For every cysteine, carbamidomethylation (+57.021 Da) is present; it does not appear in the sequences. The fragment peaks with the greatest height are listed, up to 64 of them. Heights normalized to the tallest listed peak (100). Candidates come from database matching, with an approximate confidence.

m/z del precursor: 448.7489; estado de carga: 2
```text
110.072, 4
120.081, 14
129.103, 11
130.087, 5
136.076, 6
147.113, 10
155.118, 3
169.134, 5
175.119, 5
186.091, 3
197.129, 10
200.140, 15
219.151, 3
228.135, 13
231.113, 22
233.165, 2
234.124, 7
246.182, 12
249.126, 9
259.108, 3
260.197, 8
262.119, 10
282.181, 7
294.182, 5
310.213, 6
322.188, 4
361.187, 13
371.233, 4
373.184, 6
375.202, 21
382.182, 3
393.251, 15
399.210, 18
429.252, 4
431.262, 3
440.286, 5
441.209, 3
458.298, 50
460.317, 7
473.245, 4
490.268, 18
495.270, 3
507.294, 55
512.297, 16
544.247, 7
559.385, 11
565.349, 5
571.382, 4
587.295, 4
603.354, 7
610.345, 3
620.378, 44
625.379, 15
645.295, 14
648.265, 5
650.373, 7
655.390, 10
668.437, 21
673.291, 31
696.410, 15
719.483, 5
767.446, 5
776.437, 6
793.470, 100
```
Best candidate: EFINFVK - secure, 99%
Modifications: none
Molecular formula: C44H65N9O11
Calculated monoisotopic mass: 895.4804 Da
Share of listed intensity explained: 32%
Cleavages seen: 6 of 6
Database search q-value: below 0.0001
Taxon: Homo sapiens
Precursor neutral mass: 895.483 Da
Order not fixed by the main ion series: none
Marked peaks:
147.11: y(1)
246.18: y(2)
393.25: y(3)
507.29: y(4)
620.38: y(5)
767.45: y(6)
129.10: y(1)-H2O
130.09: y(1)-NH3
490.27: y(4)-NH3
603.35: y(5)-NH3
259.11: b(2)-H2O
249.13: a(2)
361.19: internal NFV
375.20: internal FIN
120.08: imm F

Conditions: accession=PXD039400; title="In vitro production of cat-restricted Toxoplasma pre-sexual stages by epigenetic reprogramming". Species listed for the study: Homo sapiens and Toxoplasma gondii RH. The sample: strain: RH AP2XII-1 mAID / AP2XI-2 mAID; material: infected human foreskin fibroblast cells; genotype: AP2XII-1 and AP2XI-2 conditional double knockdown (auxin-inducible degron); treatment: indole-3-acetic acid (AP2 depletion); time: 48 h; medium: DMEM with 10% fetal bovine serum. Protein digestion was performed with trypsin. Recorded on Q Exactive HF.